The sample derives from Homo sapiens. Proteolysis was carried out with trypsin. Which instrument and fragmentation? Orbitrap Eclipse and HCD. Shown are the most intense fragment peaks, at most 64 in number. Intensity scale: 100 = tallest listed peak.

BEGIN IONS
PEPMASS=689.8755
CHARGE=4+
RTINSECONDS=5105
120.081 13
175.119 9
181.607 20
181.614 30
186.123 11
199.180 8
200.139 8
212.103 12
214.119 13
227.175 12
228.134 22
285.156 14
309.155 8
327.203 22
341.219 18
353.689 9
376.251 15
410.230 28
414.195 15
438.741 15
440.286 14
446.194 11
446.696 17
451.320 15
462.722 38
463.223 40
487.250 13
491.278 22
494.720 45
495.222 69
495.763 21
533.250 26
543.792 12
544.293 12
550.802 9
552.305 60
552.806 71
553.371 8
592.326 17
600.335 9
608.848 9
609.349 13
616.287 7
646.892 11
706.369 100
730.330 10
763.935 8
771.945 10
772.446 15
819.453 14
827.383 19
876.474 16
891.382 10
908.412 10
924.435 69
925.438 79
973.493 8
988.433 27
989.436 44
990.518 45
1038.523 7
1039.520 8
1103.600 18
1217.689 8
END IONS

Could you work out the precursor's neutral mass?
2755.473 Da; that is (m/z − 1.00728) times 4.

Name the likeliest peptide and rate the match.
[TMTpro]-ADTNLGNILLNVLIPPNM[Oxidation]PC[Carbamidomethyl]TR
Posterior probability: 99%

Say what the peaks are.
y1 at 175.12, y4 at 533.25, y7 at 891.38, y7++ at 446.19, y8 at 988.43, y8++ at 494.72, b1 at 376.25, b2 at 491.28, b3 at 592.33, b4 at 706.37, b5 at 819.45, b6 at 876.47, b7 at 990.52, b8 at 1103.60, y5-CH4SO at 616.29, y6-CH4SO at 730.33, y7-CH4SO at 827.38, y7-CH4SO++ at 414.20, y8-CH4SO at 924.44, y8-CH4SO++ at 462.72, b7-NH3 at 973.49, int. NLG at 285.16, int. PPN at 309.16, int. LNV at 327.20, int. NIL at 341.22, int. LLNV at 440.29, y8-CH4SO++ M+1 at 463.22, y8-CH4SO M+1 at 925.44